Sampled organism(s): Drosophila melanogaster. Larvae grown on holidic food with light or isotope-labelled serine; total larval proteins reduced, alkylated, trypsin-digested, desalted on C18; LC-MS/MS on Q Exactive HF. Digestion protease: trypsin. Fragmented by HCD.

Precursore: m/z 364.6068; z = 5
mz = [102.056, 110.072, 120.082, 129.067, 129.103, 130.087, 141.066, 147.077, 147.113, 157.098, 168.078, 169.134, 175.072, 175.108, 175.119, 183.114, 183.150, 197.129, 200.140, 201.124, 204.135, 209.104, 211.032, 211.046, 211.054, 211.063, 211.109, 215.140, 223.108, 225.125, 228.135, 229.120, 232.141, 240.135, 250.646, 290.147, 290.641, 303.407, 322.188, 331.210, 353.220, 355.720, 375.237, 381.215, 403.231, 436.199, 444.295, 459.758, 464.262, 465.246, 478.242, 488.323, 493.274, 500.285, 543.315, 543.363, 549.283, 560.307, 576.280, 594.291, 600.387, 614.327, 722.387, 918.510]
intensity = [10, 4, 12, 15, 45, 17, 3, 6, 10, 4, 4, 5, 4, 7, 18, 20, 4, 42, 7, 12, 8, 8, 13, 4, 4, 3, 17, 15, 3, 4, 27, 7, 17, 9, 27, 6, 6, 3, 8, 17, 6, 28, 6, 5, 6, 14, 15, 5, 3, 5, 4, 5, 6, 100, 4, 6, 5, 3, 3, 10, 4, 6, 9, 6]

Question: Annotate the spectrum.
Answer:
147.113,y1 +K
204.135,y2 +G
465.246,y4 +FN
594.291,y5 +E
722.387,y6 +K
918.510,y8 +PV
459.758,y8++
464.262,y12+++
493.274,y13+++ +S
229.120,b2 +VE
129.103,y1-H2O
130.087,y1-NH3
576.280,y5-H2O
211.109,b2-H2O
201.124,a2
102.056,immonium E
120.082,immonium F

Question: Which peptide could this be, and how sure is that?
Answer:
1) VEISSEKKPVKEFNGK | confident
Probably co-isolated: QGVLVGR (2+, m/z 364.73): y1 175.119, y2 232.141, y3 331.210, y4 444.295, y5 543.363, y6 600.387